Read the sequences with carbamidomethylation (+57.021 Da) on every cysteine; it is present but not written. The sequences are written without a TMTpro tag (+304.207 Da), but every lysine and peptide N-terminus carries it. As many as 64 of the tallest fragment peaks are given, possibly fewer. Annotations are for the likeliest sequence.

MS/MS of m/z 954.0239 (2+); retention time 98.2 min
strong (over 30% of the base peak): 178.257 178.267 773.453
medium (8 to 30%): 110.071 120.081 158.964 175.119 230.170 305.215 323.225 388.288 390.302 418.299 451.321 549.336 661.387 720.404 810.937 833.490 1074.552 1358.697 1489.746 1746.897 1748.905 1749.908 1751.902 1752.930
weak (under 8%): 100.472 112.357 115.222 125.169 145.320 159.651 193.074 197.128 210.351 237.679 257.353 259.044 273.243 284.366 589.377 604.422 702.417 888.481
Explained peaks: y7 at 773.453 | b1 at 418.299 | a1 at 390.302 | whole tag at 305.215 | b4 at 720.404 | b5 at 833.490 | y1 at 175.119 | y13 at 1489.746 | y12 at 1358.697 | y9 at 1074.552 | b2 at 549.336 | y8 at 888.481 | y6 at 702.417
Suggested sequence: IMGNIWDASLVVER - very strong, 99%
Error: +1.3 ppm | Share of listed intensity explained: 36% | Cleavages seen: 8 of 13 | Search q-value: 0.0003 | Protein: Nuclear pore complex protein Nup155 (Nup155, Q99P88) | Residues: 673-686 | Taxon: Mus musculus | Order not fixed by the main ion series: G3-N4, S9-E13

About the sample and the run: The specimen is from Mus musculus. Sample conditions: material: heart. The sample was digested using trypsin. Instrument: Orbitrap Fusion Lumos; fragmentation: HCD.